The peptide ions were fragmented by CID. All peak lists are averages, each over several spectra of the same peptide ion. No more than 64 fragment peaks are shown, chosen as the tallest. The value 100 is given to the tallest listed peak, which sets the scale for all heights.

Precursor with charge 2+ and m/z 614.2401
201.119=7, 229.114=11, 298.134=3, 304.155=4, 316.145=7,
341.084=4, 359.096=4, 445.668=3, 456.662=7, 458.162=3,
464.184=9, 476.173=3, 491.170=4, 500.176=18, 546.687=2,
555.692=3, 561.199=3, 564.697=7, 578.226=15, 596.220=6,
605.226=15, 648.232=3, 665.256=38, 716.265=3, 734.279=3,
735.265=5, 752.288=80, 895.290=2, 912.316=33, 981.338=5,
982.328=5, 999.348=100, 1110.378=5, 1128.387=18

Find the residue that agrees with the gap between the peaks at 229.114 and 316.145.
The gap amounts to 87.031; the matching residue is serine (S) at residue mass 87.032.

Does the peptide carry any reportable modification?
Yes. Reportable: carbamidomethylation on C4 and carbamidomethylation on C8.

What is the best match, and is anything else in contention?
{"VESC[Carbamidomethyl]SSNC[Carbamidomethyl]ER": 0.99}

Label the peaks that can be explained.
y2	304.16
y3	464.18
y4	578.23
y5	665.26
y6	752.29
y7	912.32
y7++	456.66
y8	999.35
y8++	500.18
y9	1128.39
y9++	564.70
b2	229.11
b3	316.15
b4	476.17
y4-NH3	561.20
y5-NH3	648.23
y6-H2O	734.28
y6-NH3	735.27
y7-NH3	895.29
y8-H2O	981.34
y8-NH3	982.33
y8-H2O++	491.17
y9-H2O	1110.38
y9-H2O++	555.69
b3-H2O	298.13
b4-H2O	458.16
a2	201.12
parent-H2O++	605.23

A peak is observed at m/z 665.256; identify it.
m/z 665.256 is due to y5, that is, the last 5 residues (SNCER), charge 1+.

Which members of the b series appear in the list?
b2, b3 and b4.